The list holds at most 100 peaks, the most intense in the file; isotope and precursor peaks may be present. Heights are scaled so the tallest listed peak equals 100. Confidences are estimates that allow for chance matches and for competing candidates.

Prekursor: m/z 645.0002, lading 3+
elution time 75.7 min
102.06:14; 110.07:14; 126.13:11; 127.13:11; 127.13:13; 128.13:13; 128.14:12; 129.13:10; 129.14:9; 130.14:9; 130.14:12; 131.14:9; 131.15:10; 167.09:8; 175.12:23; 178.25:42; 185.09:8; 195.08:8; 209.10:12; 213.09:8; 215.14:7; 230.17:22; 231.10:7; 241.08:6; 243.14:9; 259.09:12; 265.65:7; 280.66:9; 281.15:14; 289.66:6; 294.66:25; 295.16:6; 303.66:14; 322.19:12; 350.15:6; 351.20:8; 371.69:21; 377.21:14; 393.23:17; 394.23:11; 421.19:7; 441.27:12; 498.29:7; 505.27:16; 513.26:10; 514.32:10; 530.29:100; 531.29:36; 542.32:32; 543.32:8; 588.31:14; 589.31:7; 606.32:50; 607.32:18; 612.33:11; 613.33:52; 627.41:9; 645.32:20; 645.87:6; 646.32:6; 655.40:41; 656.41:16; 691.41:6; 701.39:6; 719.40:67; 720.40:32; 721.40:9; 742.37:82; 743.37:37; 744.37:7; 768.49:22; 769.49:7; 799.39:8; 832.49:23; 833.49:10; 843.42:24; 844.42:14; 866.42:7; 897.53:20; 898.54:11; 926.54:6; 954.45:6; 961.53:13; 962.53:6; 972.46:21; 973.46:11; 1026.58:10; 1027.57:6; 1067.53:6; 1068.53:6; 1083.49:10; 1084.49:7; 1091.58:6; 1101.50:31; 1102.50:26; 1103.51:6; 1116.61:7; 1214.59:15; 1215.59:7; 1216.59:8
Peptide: (tmt)-M(ox)QTLIEETPDHAFR
Estimated confidence: 99%
Modified residues: a TMT 6/10/11-plex tag on the N-terminus and oxidation on M1; Formula: C81[13C]4H134N21[15N]O27S; Theoretical neutral mass: 1931.9614 Da; Bonds covered: 12 of 13; Protein match: Flagellar protein FliT (Dhaf_4162, B8FTS8); Location: 42-55; Taxon: Desulfitobacterium hafniense; Stretches of unproven order: P9-D10
Marked peaks:
175.12 → y1 +R
322.19 → y2 +F
393.23 → y3 +A
530.29 → y4 +H
265.65 → y4(2+)
742.37 → y6 +PD
371.69 → y6(2+)
843.42 → y7 +T
972.46 → y8 +E
1101.50 → y9 +E
1214.59 → y10 +I
377.21 → b1 +(tmt)-M(ox)
505.27 → b2 +Q
606.32 → b3 +T
719.40 → b4 +L
832.49 → b5 +I
961.53 → b6 +E
513.26 → y4-17
954.45 → y8-18
1083.49 → y9-18
441.27 → b2-64
542.32 → b3-64
588.31 → b3-18
655.40 → b4-64
701.39 → b4-18
768.49 → b5-64
897.53 → b6-64
1026.58 → b7-64
691.41 → a4
185.09 → int PD-28
209.10 → int HA
213.09 → int PD
215.14 → int TL
231.10 → int ET
241.08 → int EE-18
243.14 → int IE
259.09 → int EE
350.15 → int PDH
421.19 → int PDHA
102.06 → Imm-E
110.07 → Imm-H
230.17 → intact tag
126.13 → tag reporter
127.13 → tag reporter
127.13 → tag reporter
128.13 → tag reporter
128.14 → tag reporter
129.13 → tag reporter
129.14 → tag reporter
130.14 → tag reporter
130.14 → tag reporter
131.14 → tag reporter
131.15 → tag reporter
531.29 → y4 iso1
543.32 → b3-64 iso1
589.31 → b3-18 iso1
607.32 → b3 iso1
656.41 → b4-64 iso1
720.40 → b4 iso1
721.40 → b4 iso2
743.37 → y6 iso1
744.37 → y6 iso2
769.49 → b5-64 iso1
833.49 → b5 iso1
844.42 → y7 iso1
898.54 → b6-64 iso1
962.53 → b6 iso1
973.46 → y8 iso1
1027.57 → b7-64 iso1
1084.49 → y9-18 iso1
1102.50 → y9 iso1
1103.51 → y9 iso2
1215.59 → y10 iso1
1216.59 → y10 iso2

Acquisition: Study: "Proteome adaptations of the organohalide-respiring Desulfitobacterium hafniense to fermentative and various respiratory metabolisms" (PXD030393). The material is from Desulfitobacterium hafniense DCB-2. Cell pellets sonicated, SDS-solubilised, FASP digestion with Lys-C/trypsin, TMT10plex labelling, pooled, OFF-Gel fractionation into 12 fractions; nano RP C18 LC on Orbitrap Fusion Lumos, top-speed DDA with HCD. Sample conditions: strain: DCB-2; material: cells; extract: OFF-Gel peptide fraction; fraction: 03. The digesting enzyme was trypsin. The instrument in this experiment was Orbitrap Fusion Lumos; ions were fragmented by HCD.